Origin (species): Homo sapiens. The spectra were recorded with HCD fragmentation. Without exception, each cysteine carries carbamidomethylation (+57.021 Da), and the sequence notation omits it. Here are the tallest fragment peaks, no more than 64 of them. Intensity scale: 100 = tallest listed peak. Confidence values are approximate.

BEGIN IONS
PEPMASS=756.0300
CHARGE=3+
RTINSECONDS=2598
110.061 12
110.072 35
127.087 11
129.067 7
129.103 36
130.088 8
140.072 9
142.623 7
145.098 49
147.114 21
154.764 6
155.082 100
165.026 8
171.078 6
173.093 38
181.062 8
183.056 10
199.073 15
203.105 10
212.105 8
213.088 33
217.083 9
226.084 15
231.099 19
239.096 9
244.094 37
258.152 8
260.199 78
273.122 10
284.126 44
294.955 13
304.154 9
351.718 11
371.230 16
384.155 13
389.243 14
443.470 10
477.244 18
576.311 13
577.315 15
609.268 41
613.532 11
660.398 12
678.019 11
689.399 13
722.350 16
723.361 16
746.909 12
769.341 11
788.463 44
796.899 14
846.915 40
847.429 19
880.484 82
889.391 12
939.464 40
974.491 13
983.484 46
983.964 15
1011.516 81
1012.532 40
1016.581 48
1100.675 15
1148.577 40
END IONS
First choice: ATESGQTENSLHMGYSALEIK
Probability: 99%
Chemical formula: C95H152N26O36S
Precursor error: +4.3 ppm
Source protein: Krev interaction trapped protein 1 (KRIT1, O00522)
Species: Homo sapiens
Precursor neutral mass: 2265.068 Da
Ion assignments:
155.082: b2-H2O
880.484: y8
1011.516: y9
260.199: y2
145.098: a2
284.126: b3-H2O
846.915: y15^2
1148.577: y10
939.464: y17^2
173.093: b2
244.094: internal-EN
129.103: y1-H2O
110.072: immonium H
213.088: internal-TE-H2O
147.114: y1
231.099: internal-TE
371.230: y3-H2O
723.361: y13-NH3^2
226.084: internal-EN-H2O
199.073: internal-ES-H2O
389.243: y3
660.398: y6
203.105: internal-TE-CO
273.122: internal-SGQ
217.083: internal-ES
130.088: y1-NH3